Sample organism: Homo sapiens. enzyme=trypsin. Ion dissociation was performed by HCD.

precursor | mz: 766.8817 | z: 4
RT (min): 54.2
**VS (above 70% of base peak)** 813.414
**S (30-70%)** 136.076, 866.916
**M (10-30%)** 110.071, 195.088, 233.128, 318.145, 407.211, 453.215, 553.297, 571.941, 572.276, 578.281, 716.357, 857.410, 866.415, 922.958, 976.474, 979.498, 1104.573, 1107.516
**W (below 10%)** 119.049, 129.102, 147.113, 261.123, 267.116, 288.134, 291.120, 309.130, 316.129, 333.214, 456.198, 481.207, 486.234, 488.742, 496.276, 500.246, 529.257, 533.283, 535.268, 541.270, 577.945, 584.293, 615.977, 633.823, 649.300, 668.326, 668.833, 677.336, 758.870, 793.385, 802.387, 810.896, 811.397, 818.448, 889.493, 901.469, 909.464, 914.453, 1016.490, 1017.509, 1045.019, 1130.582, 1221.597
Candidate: HGNFKGFIDLHSYSQLLMYPYGYSVK
Probability: 99%
Modifications: none
Calculated mass: 3063.4953 Da
Bonds covered: 20 of 25
Protein's organism: Homo sapiens
Measured neutral mass: 3063.498 Da
Stretches of unproven order: H1-G2, G6-I8, L10-H11, S24-V25
Fragment assignments:
| m/z | ion |
|---|---|
| 110.071 | imm H |
| 129.102 | y1-H2O+ |
| 136.076 | imm Y |
| 147.113 | y1+ |
| 195.088 | b2+ |
| 233.128 | int YP-CO |
| 261.123 | int YP |
| 291.120 | b3-H2O+ |
| 309.130 | b3+ |
| 318.145 | int PYG |
| 333.214 | y3+ |
| 407.211 | y7++ |
| 456.198 | b4+ |
| 481.207 | int YPYG |
| 488.742 | y8++ |
| 496.276 | y4+ |
| 553.297 | y5+ |
| 577.945 | b15+++ |
| 578.281 | b15+++ M+1 |
| 584.293 | b5+ |
| 633.823 | b11++ |
| 668.326 | b12-H2O++ |
| 668.833 | b12-H2O++ M+1 |
| 677.336 | b12++ |
| 716.357 | y6+ |
| 758.870 | b13++ |
| 793.385 | b14-H2O++ |
| 802.387 | b14++ |
| 813.414 | y7+ |
| 857.410 | b15-H2O++ |
| 866.415 | b15++ |
| 866.916 | b15++ M+1 |
| 901.469 | b8+ |
| 922.958 | b16++ |
| 976.474 | y8+ |
| 979.498 | b17++ |
| 1016.490 | b9+ |
| 1045.019 | b18++ |
| 1107.516 | y9+ |
Another precursor seems to contribute: EWISQATAIWTAR (2+, m/z 766.90): b2+ 316.129, y4+ 533.283, y7+ 818.448, y8+ 889.493, y10+ 1104.573